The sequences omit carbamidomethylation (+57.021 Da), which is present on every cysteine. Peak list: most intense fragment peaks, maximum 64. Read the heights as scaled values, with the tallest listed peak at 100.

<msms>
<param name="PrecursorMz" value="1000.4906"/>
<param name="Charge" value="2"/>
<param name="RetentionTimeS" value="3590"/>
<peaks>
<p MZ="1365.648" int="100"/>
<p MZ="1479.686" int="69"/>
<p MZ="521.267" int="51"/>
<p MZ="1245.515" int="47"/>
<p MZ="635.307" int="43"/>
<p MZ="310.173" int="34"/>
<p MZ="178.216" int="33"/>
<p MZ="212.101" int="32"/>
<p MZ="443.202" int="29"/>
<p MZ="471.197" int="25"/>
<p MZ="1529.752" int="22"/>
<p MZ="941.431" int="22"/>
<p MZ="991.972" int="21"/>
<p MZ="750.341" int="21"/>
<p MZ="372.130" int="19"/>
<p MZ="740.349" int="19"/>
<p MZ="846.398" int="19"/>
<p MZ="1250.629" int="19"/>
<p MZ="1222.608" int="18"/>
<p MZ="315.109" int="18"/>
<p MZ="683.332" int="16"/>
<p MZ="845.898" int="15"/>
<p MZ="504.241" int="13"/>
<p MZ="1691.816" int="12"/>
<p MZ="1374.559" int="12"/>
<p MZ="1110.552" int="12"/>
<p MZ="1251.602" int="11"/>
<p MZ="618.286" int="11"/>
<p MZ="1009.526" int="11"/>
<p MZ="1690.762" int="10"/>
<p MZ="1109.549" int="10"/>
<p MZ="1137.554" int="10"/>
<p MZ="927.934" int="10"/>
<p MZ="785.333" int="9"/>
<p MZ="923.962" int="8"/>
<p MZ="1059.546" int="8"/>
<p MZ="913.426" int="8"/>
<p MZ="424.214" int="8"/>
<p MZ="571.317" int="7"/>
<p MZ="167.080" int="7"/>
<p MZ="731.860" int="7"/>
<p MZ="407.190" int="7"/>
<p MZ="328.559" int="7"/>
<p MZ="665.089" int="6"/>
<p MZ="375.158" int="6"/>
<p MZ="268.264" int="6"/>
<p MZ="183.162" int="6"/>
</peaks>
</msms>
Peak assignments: 310.17 y2+ +YK, 424.21 y3+ +N, 521.27 y4+ +P, 635.31 y5+ +N, 750.34 y6+ +D, 1059.55 y9+ +PVI, 1529.75 y12+ +WQR, 315.11 b3+ +PGC, 372.13 b4+ +G, 471.20 b5+ +V, 785.33 b7+ +WQ, 941.43 b8+ +R, 1137.55 b10+ +PV, 1250.63 b11+ +I, 1365.65 b12+ +D, 683.33 b12++, 1479.69 b13+ +N, 740.35 b13++, 845.90 b15++ +PN, 407.19 y3-NH3+, 504.24 y4-NH3+, 618.29 y5-NH3+, 846.40 y7-NH3+, 443.20 a5+, 1109.55 a10+, 991.97 precursor-NH3++, 212.10 int NP, 1110.55 a10+ 13C
Best match: PGCGVWQRPVIDNPNYK, 99%
Mods: only the fixed ones
Precursor mass error: -3.4 ppm
Explained intensity: 74%
Bond coverage: 11 of 16
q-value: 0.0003
Source protein: Calnexin (CANX, P27824)
Peptide ends: one end was not made by the enzyme
Residues the ladder does not order: P1-C3, W6-Q7, P9-V10, Y16-K17

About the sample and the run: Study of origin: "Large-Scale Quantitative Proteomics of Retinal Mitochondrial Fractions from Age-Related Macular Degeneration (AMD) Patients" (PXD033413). Sample species: Homo sapiens. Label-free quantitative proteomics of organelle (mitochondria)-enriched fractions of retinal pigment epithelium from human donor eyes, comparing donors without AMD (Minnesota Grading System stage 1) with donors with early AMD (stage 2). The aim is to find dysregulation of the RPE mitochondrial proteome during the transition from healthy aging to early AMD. The sample: material: retinal pigment epithelium, organelle-enriched fraction; clinical group: no AMD (Minnesota Grading System stage 1). Digestion was done with trypsin. Acquisition was done on Orbitrap Fusion Lumos.